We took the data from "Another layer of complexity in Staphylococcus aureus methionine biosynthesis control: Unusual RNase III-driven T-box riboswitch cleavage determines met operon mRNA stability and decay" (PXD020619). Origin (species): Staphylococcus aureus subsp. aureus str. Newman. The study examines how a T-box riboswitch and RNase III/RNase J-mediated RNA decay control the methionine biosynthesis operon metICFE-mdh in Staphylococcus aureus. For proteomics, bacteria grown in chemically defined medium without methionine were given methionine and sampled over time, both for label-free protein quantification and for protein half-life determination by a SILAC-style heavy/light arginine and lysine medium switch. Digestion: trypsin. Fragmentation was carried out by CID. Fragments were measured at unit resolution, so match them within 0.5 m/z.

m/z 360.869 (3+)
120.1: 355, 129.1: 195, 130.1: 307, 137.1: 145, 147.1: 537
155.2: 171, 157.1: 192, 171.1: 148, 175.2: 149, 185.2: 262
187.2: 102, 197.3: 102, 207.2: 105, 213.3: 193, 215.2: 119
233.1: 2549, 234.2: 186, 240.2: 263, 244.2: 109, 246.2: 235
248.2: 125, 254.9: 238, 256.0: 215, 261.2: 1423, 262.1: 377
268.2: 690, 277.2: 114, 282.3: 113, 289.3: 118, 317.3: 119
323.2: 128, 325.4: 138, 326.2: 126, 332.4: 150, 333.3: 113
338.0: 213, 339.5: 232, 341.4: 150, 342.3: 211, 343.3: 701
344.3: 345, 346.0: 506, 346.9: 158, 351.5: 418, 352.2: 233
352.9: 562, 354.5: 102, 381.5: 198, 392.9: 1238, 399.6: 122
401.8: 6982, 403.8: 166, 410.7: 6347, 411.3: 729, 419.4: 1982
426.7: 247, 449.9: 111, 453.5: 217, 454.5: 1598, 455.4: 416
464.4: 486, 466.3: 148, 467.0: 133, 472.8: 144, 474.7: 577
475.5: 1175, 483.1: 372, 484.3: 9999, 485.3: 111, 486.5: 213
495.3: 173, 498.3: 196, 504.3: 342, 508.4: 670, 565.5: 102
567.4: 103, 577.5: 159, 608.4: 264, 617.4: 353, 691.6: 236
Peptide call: LFENLAHTK[Label:13C(6)15N(2)] (0.99)
Modified residues: a heavy SILAC label on K9
Elemental formula: C43[13C]6H77N11[15N]2O14
Monoisotopic mass: 1079.5855 Da
Bond coverage: 5 of 8
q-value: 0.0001
From protein: Allophanate hydrolase subunit 2 (NWMN_0686, A0A0H3KF20)
Species: Staphylococcus aureus
Explained peaks:
y4+	464.4
y6+	691.6
y7++	410.7
y8++	484.3
b2+	261.2
b4+	504.3
b5+	617.4
y7-H2O++	401.8
y8-H2O++	475.5
a2+ or y4++	233.1
Imm-F	120.1